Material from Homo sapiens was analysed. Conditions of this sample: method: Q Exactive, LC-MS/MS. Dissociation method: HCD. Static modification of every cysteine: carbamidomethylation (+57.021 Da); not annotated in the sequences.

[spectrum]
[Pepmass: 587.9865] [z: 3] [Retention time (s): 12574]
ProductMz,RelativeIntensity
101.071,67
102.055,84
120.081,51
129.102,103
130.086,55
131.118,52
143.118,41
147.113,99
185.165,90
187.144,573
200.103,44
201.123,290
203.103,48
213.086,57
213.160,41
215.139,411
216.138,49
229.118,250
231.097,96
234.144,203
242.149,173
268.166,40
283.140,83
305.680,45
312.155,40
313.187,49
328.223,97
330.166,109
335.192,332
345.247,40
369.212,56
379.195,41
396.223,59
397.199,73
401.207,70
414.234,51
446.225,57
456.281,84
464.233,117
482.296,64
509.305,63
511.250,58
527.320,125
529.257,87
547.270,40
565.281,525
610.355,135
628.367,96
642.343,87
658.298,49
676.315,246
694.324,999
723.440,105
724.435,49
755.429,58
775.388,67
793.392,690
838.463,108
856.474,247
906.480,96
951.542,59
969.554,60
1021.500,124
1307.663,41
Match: TLLQATLDIVETETSK, 99%
Modified residues: none
Elemental formula: C76H132N18O29
Explained intensity: 89%
Cleavages seen: 14 of 15
Taxon: Homo sapiens
Neutral mass: 1760.938 Da
Order not fixed by the main ion series: T1-L2
Peak labels:
Imm-Q 101.071
Imm-E 102.055
y1-H2O 129.102
y1-NH3 130.086
y1 147.113
int(IV-CO) 185.165
a2 187.144
int(QA) 200.103
int(LD-CO) 201.123
int(ET-CO) 203.103
int(ET-H2O) 213.086
int(IV) 213.160
b2 215.139
int(LD) 229.118
int(ET) 231.097
y2 234.144
int(LQ) 242.149
y5++ 283.140
int(TLD-H2O) 312.155
int(LQA) 313.187
b3 328.223
int(TLD) 330.166
y3 335.192
y7++ 397.199
int(LQAT) 414.234
y4-H2O 446.225
b4 456.281
y4 464.233
b5-H2O 509.305
y9++ 511.250
b5 527.320
y5-H2O 547.270
y5 565.281
b6-H2O 610.355
b6 628.367
y6-H2O 676.315
y6 694.324
b7-H2O 723.440
y7-H2O 775.388
y7 793.392
b8-H2O 838.463
b8 856.474
y8 906.480
b9-H2O 951.542
b9 969.554
y9 1021.500